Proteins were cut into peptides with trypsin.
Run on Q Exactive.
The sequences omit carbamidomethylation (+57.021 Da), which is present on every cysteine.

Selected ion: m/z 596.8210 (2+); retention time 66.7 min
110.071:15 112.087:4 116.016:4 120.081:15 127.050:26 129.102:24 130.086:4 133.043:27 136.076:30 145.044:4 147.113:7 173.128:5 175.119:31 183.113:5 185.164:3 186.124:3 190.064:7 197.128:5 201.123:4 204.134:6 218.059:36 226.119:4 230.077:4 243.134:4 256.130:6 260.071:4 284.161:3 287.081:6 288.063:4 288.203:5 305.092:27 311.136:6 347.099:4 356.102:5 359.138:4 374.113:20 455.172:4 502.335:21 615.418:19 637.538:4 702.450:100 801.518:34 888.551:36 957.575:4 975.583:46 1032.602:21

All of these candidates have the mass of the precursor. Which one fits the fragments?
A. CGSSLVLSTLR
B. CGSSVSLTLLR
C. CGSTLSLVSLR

B = CGSSVSLTLLR. Per candidate, the matched b and y ions number 8 for A, 11 for B and 7 for C.

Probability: 99%
Peak labels: y_6 (702.450), y_9 (975.583), y_8 (888.551), b_2 (218.059), y_7 (801.518), y_1 (175.119), a_1 (133.043), b_3 (305.092), y_4 (502.335), y_10 (1032.602), b_4-H2O (374.113), y_5 (615.418), a_2 (190.064), b_3-H2O (287.081), int SL-CO (173.128), y_2 (288.203), int SL-H2O (183.113), int SL (201.123), y_9-H2O (957.575), immonium R-NH3 (112.087)